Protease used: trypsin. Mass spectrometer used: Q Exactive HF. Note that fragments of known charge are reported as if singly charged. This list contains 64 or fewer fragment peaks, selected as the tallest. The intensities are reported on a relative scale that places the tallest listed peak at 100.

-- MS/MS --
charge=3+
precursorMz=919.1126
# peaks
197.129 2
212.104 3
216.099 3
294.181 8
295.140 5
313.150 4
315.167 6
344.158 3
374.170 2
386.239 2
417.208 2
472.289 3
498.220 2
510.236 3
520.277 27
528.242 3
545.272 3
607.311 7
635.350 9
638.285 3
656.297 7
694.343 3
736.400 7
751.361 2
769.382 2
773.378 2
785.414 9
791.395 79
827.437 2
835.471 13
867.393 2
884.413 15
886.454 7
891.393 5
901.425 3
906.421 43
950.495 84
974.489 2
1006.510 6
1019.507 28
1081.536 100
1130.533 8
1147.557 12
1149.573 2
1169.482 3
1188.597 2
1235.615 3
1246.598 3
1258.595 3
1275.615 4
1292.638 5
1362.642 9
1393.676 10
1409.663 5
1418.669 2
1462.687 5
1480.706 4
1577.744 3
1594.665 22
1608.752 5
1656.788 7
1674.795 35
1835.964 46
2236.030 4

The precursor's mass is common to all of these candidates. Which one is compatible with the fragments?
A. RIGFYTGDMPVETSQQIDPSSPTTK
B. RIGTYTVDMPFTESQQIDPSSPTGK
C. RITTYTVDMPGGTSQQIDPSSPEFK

RITTYTVDMPGGTSQQIDPSSPEFK, listed as C. b and y ion matches: 0 for A, 0 for B and 24 for C.

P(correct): 99%
Peak labels: [(212.10, "PGG internal"), (216.10, "SQ internal"), (294.18, "y2"), (313.15, "PGGT internal"), (344.16, "SQQ internal"), (374.17, "PEF internal"), (472.29, "b4"), (498.22, "PSSPE internal"), (520.28, "y4"), (528.24, "PGGTSQ internal"), (607.31, "y5"), (635.35, "b5"), (694.34, "y6"), (736.40, "b6"), (773.38, "y7-H2O"), (791.40, "y7"), (835.47, "b7"), (906.42, "y8"), (950.50, "b8"), (1019.51, "y9"), (1081.54, "b9"), (1130.53, "y10-NH3"), (1147.56, "y10"), (1235.62, "b11"), (1258.60, "y11-NH3"), (1275.62, "y11"), (1292.64, "b12"), (1362.64, "y12"), (1393.68, "b13"), (1462.69, "b14-H2O"), (1480.71, "b14"), (1577.74, "y15"), (1608.75, "b15"), (1656.79, "y16-H2O"), (1674.80, "y16"), (2236.03, "b21")]